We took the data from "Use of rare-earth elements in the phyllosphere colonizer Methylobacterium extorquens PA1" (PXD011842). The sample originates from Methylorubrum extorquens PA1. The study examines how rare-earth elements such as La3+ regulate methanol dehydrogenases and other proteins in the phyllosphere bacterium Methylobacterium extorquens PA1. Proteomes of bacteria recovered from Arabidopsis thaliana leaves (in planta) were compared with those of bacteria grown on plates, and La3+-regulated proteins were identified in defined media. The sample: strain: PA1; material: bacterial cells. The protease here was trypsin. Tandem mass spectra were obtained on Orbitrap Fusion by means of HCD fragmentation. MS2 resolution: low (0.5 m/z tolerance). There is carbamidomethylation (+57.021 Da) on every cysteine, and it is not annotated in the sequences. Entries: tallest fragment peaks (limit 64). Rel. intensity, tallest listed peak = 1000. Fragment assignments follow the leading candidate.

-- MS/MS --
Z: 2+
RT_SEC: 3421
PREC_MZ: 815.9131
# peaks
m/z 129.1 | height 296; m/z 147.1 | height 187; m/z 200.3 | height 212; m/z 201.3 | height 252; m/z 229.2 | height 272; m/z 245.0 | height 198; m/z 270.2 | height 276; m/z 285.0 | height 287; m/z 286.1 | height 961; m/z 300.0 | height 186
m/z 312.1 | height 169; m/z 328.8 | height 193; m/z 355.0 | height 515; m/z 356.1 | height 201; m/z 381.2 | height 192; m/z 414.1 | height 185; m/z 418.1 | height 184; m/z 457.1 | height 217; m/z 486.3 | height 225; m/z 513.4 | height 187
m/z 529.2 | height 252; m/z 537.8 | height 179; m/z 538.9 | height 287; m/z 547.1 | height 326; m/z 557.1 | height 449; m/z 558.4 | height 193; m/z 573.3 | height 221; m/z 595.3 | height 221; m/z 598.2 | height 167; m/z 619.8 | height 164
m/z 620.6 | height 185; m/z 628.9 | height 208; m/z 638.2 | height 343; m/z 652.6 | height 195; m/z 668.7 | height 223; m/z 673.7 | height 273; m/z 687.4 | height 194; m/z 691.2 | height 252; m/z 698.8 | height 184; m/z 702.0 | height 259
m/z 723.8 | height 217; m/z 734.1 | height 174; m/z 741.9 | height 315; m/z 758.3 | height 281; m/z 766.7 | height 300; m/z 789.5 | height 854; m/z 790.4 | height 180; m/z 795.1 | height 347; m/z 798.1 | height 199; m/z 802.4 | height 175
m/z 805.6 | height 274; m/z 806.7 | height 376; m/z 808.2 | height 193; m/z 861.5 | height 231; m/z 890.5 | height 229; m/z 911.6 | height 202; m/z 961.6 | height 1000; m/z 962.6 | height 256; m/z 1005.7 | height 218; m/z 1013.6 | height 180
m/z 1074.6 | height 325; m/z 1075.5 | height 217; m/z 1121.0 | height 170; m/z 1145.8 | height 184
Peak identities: 201.3 a2, 229.2 b2, 286.1 b3, 486.3 b5, 537.8 y10^2, 557.1 b6, 595.3 y5, 638.2 y12^2, 702.0 y14^2, 789.5 y7, 790.4 y7 isotope, 806.7 precursor-18^2, 890.5 y8, 961.6 y9, 962.6 y9 isotope, 1074.6 y10, 1075.5 y10 isotope, 1145.8 y11
Best match: DLGAEALATGHYVASR, probability 0.99
Molecular formula: C70H111N21O24
Precursor mass error: +0.3 ppm
Matched intensity: 39%
Bonds covered: 9 of 15
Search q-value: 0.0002
Protein's organism: Methylorubrum extorquens
Measured neutral mass: 1629.812 Da